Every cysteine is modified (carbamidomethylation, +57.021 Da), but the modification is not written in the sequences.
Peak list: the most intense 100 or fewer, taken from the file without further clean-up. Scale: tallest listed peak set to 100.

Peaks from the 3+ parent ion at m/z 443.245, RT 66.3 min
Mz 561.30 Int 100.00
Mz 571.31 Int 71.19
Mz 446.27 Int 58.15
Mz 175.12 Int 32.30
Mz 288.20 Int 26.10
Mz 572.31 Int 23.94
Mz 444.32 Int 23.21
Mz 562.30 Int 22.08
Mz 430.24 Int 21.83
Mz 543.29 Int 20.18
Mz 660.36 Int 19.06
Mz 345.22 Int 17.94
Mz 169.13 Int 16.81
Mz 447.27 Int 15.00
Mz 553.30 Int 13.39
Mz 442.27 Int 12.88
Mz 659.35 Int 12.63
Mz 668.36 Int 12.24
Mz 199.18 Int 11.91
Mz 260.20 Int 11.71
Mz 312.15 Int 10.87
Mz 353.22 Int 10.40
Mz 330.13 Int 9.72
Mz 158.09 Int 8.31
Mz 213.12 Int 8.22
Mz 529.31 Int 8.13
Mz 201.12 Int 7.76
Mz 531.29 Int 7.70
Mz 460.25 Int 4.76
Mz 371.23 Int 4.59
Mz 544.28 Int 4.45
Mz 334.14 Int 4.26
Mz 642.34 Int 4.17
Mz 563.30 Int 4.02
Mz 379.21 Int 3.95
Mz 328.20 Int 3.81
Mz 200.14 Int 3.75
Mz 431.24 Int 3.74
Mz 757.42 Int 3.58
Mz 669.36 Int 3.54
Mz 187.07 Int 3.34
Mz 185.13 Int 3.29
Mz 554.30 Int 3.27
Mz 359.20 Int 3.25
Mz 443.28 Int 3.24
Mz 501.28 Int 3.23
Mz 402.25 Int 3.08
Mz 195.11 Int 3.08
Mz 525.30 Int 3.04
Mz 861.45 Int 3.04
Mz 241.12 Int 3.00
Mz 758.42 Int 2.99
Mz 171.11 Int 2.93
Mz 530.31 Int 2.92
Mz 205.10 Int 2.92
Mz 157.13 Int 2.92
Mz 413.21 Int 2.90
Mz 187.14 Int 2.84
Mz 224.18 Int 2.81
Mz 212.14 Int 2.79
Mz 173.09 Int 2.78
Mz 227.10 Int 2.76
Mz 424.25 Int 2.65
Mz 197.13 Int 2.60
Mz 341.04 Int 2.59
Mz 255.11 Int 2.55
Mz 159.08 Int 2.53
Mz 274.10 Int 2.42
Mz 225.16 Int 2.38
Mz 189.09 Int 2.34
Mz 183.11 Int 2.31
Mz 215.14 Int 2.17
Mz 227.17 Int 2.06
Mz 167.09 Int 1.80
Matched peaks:
y1 +R 175.12
y2 +L 288.20
y3 +G 345.22
y4 +T 446.27
y5 +D 561.30
y6 +V 660.36
y7 +P 757.42
y7++ 379.21
b3 +KLE 371.23
b5 +AE 571.31
b6 +P 668.36
y1-NH3 158.09
y3-NH3 328.20
y5-H2O 543.29
b2-H2O 224.18
b2-NH3 225.16
b3-H2O 353.22
b4-H2O 424.25
b4-NH3++ 213.12
b5-H2O 553.30
int. TG 159.08
int. PV-CO 169.13
int. GL 171.11
int. PV 197.13
int. EP 227.10
int. DTG 274.10
int. PVD 312.15
int. EAE 330.13
y4 isotope 447.27
b5-H2O isotope 554.30
y5 isotope 562.30
y5 2nd isotope 563.30
b5 isotope 572.31
b6 isotope 669.36
y7 isotope 758.42
Best candidate: KLEAEPVDTGLR
Probability correct: 99%
Mods: none
Monoisotopic mass: 1326.7143 Da
Share of listed intensity explained: 72%
Cleavages seen: 8 of 11
Source protein: Insulin-cleaving metalloproteinase outer membrane protein (icmP, Q9HW32)
Species: Pseudomonas aeruginosa
Residues the ladder does not order: K1-E3, A4-E5

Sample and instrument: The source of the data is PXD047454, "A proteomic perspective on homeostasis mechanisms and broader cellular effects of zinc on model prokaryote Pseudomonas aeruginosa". Sample: Pseudomonas aeruginosa PAO1. Cell pellets lysed in HEPES/SDS, benzonase, DTT/iodoacetamide, magnetic bead (SP3-like) clean-up, trypsin digestion; C18 nanoLC 240-min gradient on Q Exactive, DDA top10 and DIA 24 m/z windows. Experimental condition: material: cells; medium: M9 minimal medium; time: 16 h (mid-log phase). The enzyme used for digestion was trypsin. MS/MS acquired on Q Exactive.